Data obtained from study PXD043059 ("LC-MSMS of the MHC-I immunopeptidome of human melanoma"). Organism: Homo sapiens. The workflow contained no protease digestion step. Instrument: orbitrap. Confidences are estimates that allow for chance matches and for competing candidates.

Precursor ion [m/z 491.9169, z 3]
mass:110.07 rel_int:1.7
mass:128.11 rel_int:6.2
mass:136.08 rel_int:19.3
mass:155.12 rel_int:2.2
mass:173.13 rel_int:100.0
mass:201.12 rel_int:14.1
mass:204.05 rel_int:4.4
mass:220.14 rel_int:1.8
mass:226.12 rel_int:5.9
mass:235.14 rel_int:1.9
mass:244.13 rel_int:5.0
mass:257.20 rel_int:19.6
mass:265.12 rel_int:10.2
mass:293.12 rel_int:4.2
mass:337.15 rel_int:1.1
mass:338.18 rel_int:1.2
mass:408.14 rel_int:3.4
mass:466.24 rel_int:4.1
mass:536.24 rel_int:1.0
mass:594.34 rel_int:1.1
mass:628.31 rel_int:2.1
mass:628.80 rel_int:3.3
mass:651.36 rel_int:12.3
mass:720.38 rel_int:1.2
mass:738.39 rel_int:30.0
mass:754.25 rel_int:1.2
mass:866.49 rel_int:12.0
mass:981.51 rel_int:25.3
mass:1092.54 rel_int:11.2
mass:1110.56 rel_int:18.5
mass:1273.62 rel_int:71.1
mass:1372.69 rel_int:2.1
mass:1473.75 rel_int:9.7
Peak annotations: 338.18: y2 +RY | 466.24: y3 +Q | 594.34: y4 +K | 651.36: y5 +G | 738.39: y6 +S | 866.49: y7 +K | 981.51: y8 +D | 1110.56: y9 +E | 1273.62: y10 +Y | 1372.69: y11 +V | 201.12: b2 +TV | 720.38: y6-H2O | 1092.54: y9-H2O | 628.31: y10-H2O++ | 628.80: y10-NH3++ | 173.13: a2 | 244.13: internal DK | 265.12: internal YE-CO | 293.12: internal YE | 408.14: internal YED | 536.24: internal YEDK | 136.08: imm Y
Best candidate: TVYEDKSGKQRY [99%]
Mods: none | Monoisotopic mass: 1472.7260 Da | Precursor mass error: +2.0 ppm | Share of listed intensity explained: 86% | Cleavages seen: 10 of 11 | Protein match: Endoplasmic reticulum-Golgi intermediate compartment protein 1 (ERGIC1, Q969X5) | Species: Homo sapiens | Precursor neutral mass: 1472.729 Da | Order taken from the database: R11-Y12